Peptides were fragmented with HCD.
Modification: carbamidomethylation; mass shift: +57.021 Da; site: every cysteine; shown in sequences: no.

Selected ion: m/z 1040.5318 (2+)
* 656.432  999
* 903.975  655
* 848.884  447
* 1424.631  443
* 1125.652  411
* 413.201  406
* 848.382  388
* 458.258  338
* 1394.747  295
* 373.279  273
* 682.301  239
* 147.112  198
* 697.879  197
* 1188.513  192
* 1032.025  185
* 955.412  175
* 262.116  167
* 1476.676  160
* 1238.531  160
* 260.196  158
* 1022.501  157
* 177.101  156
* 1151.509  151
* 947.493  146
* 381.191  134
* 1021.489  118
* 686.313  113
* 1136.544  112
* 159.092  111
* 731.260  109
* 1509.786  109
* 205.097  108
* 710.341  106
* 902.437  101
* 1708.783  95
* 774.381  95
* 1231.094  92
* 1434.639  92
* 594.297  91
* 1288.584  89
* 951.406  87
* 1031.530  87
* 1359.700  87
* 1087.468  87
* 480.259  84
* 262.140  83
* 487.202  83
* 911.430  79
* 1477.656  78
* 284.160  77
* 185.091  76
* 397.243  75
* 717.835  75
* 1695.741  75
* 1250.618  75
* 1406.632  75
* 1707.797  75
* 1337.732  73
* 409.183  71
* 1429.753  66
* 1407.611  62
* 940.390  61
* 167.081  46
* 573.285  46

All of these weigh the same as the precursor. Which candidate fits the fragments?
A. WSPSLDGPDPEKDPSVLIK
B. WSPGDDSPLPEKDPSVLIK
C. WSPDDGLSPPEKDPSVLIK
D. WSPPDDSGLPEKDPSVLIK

A, sequence WSPSLDGPDPEKDPSVLIK. b and y ions with a match: 15 for A, 10 for B, 10 for C and 10 for D.

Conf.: high, 99%
Interpreted peaks:
147.112 → y1+
159.092 → imm. W
167.081 → internal SP-H2O
185.091 → internal SP
260.196 → y2+
284.160 → internal PSV
373.279 → y3+
397.243 → internal PSVL
413.201 → internal PSLD
656.432 → y6+
682.301 → internal PDPEKD
686.313 → b6+
697.879 → y13++
903.975 → y17++
947.493 → y18++
955.412 → b9+
1031.530 → precursor-H2O++
1032.025 → precursor-NH3++
1125.652 → y10+
1337.732 → y12+
1394.747 → y13+
1406.632 → b13-H2O+
1407.611 → b13-NH3+
1424.631 → b13+
1509.786 → y14+
1707.797 → b16+